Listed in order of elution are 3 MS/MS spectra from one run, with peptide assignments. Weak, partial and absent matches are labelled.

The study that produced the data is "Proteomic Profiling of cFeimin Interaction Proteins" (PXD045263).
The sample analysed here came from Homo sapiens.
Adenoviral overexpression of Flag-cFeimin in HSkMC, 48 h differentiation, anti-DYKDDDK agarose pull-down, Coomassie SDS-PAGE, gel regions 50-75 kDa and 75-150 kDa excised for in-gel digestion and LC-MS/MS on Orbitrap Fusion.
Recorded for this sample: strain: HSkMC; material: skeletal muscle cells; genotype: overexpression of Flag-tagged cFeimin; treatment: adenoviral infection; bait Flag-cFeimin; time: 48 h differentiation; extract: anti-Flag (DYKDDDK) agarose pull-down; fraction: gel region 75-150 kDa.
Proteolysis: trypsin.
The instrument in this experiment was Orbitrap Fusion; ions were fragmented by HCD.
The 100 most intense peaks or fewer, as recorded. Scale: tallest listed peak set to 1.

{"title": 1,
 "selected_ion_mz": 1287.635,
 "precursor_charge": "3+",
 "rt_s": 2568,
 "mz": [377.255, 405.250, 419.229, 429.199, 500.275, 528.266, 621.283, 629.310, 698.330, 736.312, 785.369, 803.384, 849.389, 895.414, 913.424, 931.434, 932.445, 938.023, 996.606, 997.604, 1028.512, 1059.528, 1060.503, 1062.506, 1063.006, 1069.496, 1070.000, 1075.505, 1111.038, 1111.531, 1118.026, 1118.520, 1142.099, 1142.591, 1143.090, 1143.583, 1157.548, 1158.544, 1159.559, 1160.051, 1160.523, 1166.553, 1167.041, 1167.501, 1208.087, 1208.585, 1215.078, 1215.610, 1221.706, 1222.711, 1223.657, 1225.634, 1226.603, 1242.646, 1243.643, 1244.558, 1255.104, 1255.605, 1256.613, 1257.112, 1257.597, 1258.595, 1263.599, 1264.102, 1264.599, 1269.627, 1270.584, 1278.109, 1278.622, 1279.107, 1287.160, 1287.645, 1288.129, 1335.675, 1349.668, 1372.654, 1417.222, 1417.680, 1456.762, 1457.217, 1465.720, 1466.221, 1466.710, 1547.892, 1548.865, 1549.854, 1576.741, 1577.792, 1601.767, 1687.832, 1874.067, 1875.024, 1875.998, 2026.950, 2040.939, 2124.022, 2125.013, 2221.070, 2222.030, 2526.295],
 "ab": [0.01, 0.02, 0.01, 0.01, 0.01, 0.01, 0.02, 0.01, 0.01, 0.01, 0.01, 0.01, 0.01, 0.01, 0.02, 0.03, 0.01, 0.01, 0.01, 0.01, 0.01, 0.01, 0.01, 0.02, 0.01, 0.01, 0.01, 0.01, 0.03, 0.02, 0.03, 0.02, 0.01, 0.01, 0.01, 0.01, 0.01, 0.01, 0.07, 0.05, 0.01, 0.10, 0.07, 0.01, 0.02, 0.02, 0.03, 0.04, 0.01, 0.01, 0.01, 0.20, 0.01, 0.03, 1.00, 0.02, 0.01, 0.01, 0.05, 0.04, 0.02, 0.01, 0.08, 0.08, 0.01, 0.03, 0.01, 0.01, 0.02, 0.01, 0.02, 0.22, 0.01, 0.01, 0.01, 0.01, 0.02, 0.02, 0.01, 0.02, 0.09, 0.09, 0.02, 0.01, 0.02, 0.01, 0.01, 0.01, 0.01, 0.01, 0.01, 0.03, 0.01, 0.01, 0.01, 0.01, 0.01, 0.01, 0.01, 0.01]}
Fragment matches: nothing assigned
Rank 1: unassigned

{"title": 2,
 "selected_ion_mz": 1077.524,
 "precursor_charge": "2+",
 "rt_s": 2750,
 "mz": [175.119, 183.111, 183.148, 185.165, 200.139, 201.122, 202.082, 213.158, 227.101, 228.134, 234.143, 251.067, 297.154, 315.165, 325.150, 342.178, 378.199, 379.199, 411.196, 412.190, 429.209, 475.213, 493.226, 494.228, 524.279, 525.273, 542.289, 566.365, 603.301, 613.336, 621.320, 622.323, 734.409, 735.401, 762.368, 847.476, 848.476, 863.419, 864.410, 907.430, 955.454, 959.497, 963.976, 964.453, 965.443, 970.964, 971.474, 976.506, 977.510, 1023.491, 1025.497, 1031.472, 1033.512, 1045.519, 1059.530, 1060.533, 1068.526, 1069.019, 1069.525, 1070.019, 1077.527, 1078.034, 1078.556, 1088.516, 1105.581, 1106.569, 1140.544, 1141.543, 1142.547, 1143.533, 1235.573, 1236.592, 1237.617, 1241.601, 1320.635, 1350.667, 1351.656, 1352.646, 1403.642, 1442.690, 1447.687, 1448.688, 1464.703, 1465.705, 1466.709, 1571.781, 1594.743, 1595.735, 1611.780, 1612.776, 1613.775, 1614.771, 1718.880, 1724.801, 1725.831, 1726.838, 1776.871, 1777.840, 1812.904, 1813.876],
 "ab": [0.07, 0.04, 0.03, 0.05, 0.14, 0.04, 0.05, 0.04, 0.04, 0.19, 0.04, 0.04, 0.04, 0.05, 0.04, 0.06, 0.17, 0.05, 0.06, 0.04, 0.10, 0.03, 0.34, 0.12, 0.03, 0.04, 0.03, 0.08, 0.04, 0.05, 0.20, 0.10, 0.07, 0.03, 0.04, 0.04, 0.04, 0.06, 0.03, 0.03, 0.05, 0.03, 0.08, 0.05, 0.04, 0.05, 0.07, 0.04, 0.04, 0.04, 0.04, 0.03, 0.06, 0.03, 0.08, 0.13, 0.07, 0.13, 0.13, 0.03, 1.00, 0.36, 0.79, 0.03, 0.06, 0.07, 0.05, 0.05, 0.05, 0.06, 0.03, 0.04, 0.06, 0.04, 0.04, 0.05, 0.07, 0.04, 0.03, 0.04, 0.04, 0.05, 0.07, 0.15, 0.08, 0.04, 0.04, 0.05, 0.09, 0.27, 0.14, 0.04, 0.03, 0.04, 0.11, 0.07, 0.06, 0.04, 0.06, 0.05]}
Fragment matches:
234.143 → y2
378.199 → y4
493.226 → y5
621.320 → y6
734.409 → y7
847.476 → y8
1105.581 → y10
1236.592 → y11
1350.667 → y12
1465.705 → y13
1612.776 → y14
1725.831 → y15
863.419 → y15^2
1812.904 → y16
963.976 → y17^2
228.134 → b2
342.178 → b3
429.209 → b4
542.289 → b5
1776.871 → b15
475.213 → y5-H2O
603.301 → y6-H2O
959.497 → y9-NH3
1447.687 → y13-H2O
1448.688 → y13-NH3
1594.743 → y14-H2O
1595.735 → y14-NH3
955.454 → y17-NH3^2
325.150 → b3-NH3
411.196 → b4-H2O
412.190 → b4-NH3
524.279 → b5-H2O
525.273 → b5-NH3
1031.472 → b9-H2O
1403.642 → b12-NH3
200.139 → a2
1068.526 → precursor-H2O^2
1069.019 → precursor-NH3^2
1077.527 → precursor^2
183.111 → SL-H2O internal
201.122 → SL internal
202.082 → NS internal
297.154 → LNS-H2O internal
315.165 → LNS internal
379.199 → y4 M+1
494.228 → y5 M+1
622.323 → y6 M+1
848.476 → y8 M+1
1069.525 → precursor-NH3^2 M+1
1070.019 → precursor-NH3^2 M+2
1078.034 → precursor^2 M+1
1466.709 → y13 M+1
1613.775 → y14 M+1
1614.771 → y14 M+2
1726.838 → y15 M+1
Rank 1: NLNSLFN(deam)NMEELIKDGSSK
Estimated probability: 25%
Other candidates: NLNSLFNN(deam)MEELIKDGSSK, 15%

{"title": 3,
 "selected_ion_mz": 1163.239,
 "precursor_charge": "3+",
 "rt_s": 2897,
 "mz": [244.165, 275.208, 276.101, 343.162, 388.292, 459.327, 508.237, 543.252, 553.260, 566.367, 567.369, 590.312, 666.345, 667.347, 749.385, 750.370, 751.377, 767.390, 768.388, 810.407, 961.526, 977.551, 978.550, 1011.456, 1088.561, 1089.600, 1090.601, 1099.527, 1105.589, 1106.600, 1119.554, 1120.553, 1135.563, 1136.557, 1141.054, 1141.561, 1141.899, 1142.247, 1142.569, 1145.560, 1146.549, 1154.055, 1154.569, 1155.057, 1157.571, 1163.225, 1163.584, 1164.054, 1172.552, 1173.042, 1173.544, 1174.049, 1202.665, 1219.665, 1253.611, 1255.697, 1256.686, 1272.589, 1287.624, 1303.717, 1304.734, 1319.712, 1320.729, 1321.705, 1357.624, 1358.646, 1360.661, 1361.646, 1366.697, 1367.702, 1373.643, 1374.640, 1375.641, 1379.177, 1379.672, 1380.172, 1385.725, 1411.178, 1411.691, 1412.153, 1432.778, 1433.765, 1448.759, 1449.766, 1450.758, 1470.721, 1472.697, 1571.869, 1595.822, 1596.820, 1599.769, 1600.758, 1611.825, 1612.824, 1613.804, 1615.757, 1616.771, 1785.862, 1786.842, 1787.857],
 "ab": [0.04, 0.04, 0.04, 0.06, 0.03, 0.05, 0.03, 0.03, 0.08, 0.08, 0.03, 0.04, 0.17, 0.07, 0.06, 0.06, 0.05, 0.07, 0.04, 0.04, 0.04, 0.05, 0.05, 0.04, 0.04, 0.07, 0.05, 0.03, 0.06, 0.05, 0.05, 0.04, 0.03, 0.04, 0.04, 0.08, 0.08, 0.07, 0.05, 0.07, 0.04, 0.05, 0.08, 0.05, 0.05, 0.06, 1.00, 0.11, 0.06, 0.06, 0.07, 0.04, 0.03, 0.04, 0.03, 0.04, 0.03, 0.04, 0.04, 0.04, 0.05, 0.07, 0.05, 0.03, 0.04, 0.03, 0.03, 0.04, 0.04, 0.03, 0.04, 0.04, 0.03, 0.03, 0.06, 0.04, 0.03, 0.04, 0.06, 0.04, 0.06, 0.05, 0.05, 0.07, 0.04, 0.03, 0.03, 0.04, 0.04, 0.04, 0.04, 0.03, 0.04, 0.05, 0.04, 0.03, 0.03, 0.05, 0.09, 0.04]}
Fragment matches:
275.208 → y2
388.292 → y3
459.327 → y4
977.551 → y8
1105.589 → y9
1319.712 → y11
1448.759 → y12
1611.825 → y13
1088.561 → y9-NH3
553.260 → b5-H2O
666.345 → b6-H2O
767.390 → b7-H2O
1357.624 → b12-H2O
1470.721 → b13-H2O
1599.769 → b14-H2O
1011.456 → b17-H2O^2
1141.899 → precursor-CH4SO^3
1157.571 → precursor-NH3^3
1163.225 → precursor^3
343.162 → LDN internal
667.347 → b6-H2O M+1
768.388 → b7-H2O M+1
978.550 → y8 M+1
1106.600 → y9 M+1
1449.766 → y12 M+1
1450.758 → y12 M+2
1612.824 → y13 M+1
Rank 1: Q(deam)VLDNLTMEKSDLEMQYETLQEELM(ox)ALKK
Estimated probability: 30%
Other candidates: QVLDN(deam)LTMEKSDLEMQYETLQEELM(ox)ALKK, 25%; QVLDNLTMEKSDLEMQYETLQEELM(ox)ALKK as its M+1 isotope, 15%; QVLDNLTMEKSDLEMQ(deam)YETLQEELM(ox)ALKK, 10%